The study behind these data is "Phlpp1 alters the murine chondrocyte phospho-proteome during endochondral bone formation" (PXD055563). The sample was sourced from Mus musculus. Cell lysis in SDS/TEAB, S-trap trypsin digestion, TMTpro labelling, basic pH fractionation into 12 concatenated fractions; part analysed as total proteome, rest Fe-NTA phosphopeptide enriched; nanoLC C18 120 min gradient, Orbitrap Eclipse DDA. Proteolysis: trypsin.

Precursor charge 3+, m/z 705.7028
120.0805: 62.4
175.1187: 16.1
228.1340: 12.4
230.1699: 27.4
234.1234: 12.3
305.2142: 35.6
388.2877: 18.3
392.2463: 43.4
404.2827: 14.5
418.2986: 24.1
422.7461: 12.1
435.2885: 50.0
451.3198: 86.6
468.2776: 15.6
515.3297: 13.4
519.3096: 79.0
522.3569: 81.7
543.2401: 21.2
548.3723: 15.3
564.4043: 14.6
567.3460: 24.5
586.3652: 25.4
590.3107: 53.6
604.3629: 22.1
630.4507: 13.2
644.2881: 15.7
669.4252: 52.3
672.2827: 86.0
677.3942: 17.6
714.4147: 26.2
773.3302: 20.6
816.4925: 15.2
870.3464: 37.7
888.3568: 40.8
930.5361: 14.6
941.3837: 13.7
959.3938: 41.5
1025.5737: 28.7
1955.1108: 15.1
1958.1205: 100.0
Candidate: (tmtpro)-SC(triox)ETDALINFFAK(tmtpro)
Match confidence: high
Molecular formula: C81[13C]14H149N17[15N]4O30S
Monoisotopic mass: 2114.0851 Da
Error: +0.7 ppm
Protein match: SEC24 homolog D, COPII coat complex component (Sec24d, Q6NXL1)
Species: Mus musculus
Neutral mass: 2114.087 Da
Peak identities:
120.0805: 62.4 "Imm-F"
175.1187: 16.1 "none"
228.1340: 12.4 "internal-IN"
230.1699: 27.4 "none"
234.1234: 12.3 "none"
305.2142: 35.6 "tag ion"
388.2877: 18.3 "none"
392.2463: 43.4 "b1"
404.2827: 14.5 "none"
418.2986: 24.1 "none"
422.7461: 12.1 "none"
435.2885: 50.0 "none"
451.3198: 86.6 "y1"
468.2776: 15.6 "none"
515.3297: 13.4 "none"
519.3096: 79.0 "none"
522.3569: 81.7 "y2"
543.2401: 21.2 "b2"
548.3723: 15.3 "none"
564.4043: 14.6 "none"
567.3460: 24.5 "none"
586.3652: 25.4 "none"
590.3107: 53.6 "none"
604.3629: 22.1 "none"
630.4507: 13.2 "none"
644.2881: 15.7 "a3"
669.4252: 52.3 "y3"
672.2827: 86.0 "b3"
677.3942: 17.6 "none"
714.4147: 26.2 "none"
773.3302: 20.6 "b4"
816.4925: 15.2 "y4"
870.3464: 37.7 "b5-H2O"
888.3568: 40.8 "b5"
930.5361: 14.6 "y5"
941.3837: 13.7 "b6-H2O"
959.3938: 41.5 "b6"
1025.5737: 28.7 "none"
1955.1108: 15.1 "none"
1958.1205: 100.0 "none"